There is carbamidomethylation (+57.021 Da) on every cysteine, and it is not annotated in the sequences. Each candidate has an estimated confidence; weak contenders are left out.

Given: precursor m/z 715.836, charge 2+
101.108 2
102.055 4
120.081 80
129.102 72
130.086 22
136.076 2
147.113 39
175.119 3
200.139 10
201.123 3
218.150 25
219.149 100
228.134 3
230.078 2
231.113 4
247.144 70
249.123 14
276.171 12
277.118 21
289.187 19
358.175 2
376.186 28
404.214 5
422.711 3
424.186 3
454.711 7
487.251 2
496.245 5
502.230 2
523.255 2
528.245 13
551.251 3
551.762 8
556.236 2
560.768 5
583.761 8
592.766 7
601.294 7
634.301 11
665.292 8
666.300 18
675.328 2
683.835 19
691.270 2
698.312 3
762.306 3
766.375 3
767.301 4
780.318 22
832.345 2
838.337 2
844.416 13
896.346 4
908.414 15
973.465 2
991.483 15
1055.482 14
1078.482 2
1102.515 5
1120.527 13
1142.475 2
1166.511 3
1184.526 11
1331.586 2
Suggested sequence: VFEFKDNM(ox)DAAK, confident
Formula: C63H95N15O21S | Monoisotopic mass: 1429.6548 Da | Matched intensity: 94% | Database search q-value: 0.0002 | From protein: UDP-N-acetylmuramoyl-tripeptide--D-alanyl-D-alanine ligase (murF, A3DE30) | Residues: 415-426
Labelled peaks:
| m/z | ion |
|---|---|
| 101.108 | immonium K |
| 102.055 | immonium E |
| 120.081 | immonium F |
| 129.102 | y1-H2O |
| 130.086 | y1-NH3 |
| 147.113 | y1 |
| 200.139 | y2-H2O |
| 201.123 | y2-NH3 |
| 218.150 | y2 |
| 219.149 | a2 |
| 230.078 | internal DN |
| 247.144 | b2 |
| 249.123 | internal FE-CO |
| 276.171 | internal FK |
| 277.118 | internal FE |
| 289.187 | y3 |
| 358.175 | b3-H2O |
| 376.186 | b3 |
| 404.214 | y4 |
| 422.711 | y8-CH4SO++ |
| 424.186 | internal FEF |
| 454.711 | y8++ |
| 487.251 | y5-CH4SO |
| 496.245 | y9-CH4SO++ |
| 523.255 | b4 |
| 528.245 | y9++ |
| 551.251 | y5 |
| 560.768 | y10-CH4SO++ |
| 583.761 | y10-H2O++ |
| 592.766 | y10++ |
| 601.294 | y6-CH4SO |
| 634.301 | y11-CH4SO++ |
| 665.292 | y6 |
| 666.300 | y11++ |
| 683.835 | parent-CH4SO++ |
| 762.306 | y7-H2O |
| 766.375 | b6 |
| 780.318 | y7 |
| 844.416 | y8-CH4SO |
| 908.414 | y8 |
| 991.483 | y9-CH4SO |
| 1055.482 | y9 |
| 1078.482 | b9-CH4SO |
| 1120.527 | y10-CH4SO |
| 1142.475 | b9 |
| 1166.511 | y10-H2O |
| 1184.526 | y10 |
| 1331.586 | y11 |

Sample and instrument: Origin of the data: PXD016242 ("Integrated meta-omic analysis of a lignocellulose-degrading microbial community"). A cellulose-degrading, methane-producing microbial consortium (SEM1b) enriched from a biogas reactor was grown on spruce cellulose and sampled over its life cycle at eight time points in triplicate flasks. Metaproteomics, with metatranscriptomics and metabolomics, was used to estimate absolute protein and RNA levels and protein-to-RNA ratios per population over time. Sample details: organism: SEM1b microbial consortium (Ruminiclostridium thermocellum, Coprothermobacter proteolyticus, Methanothermobacter thermautotrophicus and others); material: cells from culture; medium: spruce cellulose medium; time: 23 h. Digestion protease: trypsin. Spectra from Q Exactive, fragmentation method HCD.